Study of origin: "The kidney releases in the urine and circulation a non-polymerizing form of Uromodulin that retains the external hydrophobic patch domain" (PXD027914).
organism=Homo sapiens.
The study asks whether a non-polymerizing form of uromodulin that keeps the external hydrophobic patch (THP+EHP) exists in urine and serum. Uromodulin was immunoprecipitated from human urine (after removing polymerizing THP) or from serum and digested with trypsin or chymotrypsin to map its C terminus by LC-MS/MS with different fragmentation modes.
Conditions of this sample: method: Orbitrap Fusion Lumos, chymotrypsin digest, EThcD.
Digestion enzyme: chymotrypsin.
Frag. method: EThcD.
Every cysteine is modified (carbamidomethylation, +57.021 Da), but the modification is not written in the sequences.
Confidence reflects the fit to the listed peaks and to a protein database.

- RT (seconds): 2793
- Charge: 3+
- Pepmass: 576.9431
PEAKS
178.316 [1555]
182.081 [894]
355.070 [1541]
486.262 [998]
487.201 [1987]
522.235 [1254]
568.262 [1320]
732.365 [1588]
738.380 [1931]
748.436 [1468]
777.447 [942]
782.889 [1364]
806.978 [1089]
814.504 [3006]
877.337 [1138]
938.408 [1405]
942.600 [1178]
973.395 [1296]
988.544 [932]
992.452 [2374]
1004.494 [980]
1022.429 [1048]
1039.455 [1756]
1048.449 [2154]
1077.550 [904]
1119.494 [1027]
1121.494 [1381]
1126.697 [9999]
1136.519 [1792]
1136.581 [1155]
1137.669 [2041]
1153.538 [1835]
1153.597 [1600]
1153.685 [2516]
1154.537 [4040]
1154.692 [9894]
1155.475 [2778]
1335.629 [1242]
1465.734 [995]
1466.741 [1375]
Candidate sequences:
  SCEKFPPEETLKTY [0.99]
Molecular formula: C77H117N17O26S; Matched intensity: 22%; Bonds covered: 8 of 13; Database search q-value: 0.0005; From protein: Carboxypeptidase E (CPE, P16870); Organism: Homo sapiens; Neutral mass: 1727.807 Da
Peak annotations: y_1 = 182.081, b_4-H2O = 487.201, c_4 = 522.235, c_12++ = 732.365, z_6 = 738.380, c_13++ = 782.889, c_8 = 992.452, y_9 = 1077.550, c_9 = 1121.494, c_11 = 1335.629, z_12 = 1465.734, z_12+H = 1466.741